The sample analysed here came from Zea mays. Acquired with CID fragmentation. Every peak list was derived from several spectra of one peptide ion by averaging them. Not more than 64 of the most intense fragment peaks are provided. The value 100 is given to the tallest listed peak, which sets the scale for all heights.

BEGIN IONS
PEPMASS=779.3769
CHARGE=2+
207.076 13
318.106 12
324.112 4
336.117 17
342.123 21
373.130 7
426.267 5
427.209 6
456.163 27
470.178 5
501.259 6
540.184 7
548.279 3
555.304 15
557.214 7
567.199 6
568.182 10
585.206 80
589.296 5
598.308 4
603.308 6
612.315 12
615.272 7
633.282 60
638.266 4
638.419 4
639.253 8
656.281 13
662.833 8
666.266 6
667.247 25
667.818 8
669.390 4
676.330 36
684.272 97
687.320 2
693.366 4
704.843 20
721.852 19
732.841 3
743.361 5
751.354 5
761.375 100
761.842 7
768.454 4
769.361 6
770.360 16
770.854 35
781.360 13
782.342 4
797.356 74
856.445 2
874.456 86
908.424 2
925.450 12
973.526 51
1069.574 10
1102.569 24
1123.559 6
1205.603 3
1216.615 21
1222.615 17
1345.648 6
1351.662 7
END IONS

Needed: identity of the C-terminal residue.
M (methionine).

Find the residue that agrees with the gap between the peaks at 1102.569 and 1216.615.
Taking the difference yields 114.046, in agreement with asparagine (N), residue mass 114.043.

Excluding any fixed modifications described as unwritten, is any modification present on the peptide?
None to report.

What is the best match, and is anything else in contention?
DPENEVIKPTVEGM
Conf.: high, 99%

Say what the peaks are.
207.076 is y2, 318.106 is y3-H2O, 324.112 is b3-H2O, 336.117 is y3, 342.123 is b3, 373.130 is internal ENE, 426.267 is internal KPTV, 427.209 is internal PTVE, 456.163 is b4, 470.178 is internal PENE, 557.214 is a5, 567.199 is b5-H2O, 568.182 is b5-NH3, 585.206 is b5, 615.272 is y6-H2O, 633.282 is y6, 656.281 is a6, 666.266 is b6-H2O, 667.247 is b6-NH3, 667.818 is b12-NH3^2, 676.330 is b12^2, 684.272 is b6, 704.843 is b13^2, 721.852 is y13^2, 743.361 is y7-H2O, 761.375 is y7, 769.361 is a7, 770.360 is precursor-H2O^2, 770.854 is precursor-NH3^2, 797.356 is b7, 856.445 is y8-H2O, 874.456 is y8, 908.424 is b8-NH3, 925.450 is b8, 973.526 is y9, 1102.569 is y10, 1123.559 is b10, 1205.603 is b11-NH3, 1216.615 is y11, 1222.615 is b11, 1345.648 is y12, 1351.662 is b12